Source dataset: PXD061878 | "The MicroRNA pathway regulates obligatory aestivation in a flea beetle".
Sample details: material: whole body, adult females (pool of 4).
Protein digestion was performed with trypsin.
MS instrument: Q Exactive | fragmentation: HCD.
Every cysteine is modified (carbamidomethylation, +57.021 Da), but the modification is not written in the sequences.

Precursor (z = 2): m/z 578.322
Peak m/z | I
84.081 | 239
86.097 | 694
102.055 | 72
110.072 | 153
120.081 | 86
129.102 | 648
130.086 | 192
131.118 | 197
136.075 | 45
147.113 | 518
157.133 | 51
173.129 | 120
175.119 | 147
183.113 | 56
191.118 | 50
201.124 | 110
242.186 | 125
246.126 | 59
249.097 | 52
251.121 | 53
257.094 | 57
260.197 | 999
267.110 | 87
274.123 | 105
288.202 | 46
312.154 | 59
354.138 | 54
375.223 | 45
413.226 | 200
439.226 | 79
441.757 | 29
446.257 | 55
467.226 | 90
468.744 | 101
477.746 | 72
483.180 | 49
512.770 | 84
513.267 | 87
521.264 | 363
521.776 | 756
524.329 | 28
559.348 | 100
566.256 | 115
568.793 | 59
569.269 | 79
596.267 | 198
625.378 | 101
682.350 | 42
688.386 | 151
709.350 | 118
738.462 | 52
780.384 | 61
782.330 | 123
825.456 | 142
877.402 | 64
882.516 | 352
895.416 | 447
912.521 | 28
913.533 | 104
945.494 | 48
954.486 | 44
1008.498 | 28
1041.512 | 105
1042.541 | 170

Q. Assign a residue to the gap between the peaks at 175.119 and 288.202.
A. Here the gap is 113.083, a match for leucine or isoleucine (L/I) with its residue mass of 113.084.

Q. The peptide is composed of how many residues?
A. Number of residues: 10.

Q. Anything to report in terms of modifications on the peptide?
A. Negative.

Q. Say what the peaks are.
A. 86.097 (L/I immonium) | 110.072 (H immonium) | 175.119 (y1) | 246.126 (a2) | 274.123 (b2) | 288.202 (y2) | 439.226 (int SLTH) | 441.757 (y8^2+) | 512.770 (y9-H2O^2+) | 513.267 (y9-NH3^2+) | 521.776 (y9^2+) | 524.329 (y4) | 625.378 (y5) | 738.462 (y6) | 882.516 (y8) | 1042.541 (y9)

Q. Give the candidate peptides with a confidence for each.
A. LCGSLTHVIR
Confidence: almost certain
Probably co-isolated: ISEHELADLK (2+), giving 147.113 (y1) | 201.124 (b2) | 260.197 (y2) | 375.223 (y3) | 446.257 (y4) | 467.226 (b4) | 559.348 (y5) | 596.267 (b5) | 688.386 (y6) | 709.350 (b6) | 780.384 (b7) | 895.416 (b8) | 954.486 (y8) | 1008.498 (b9)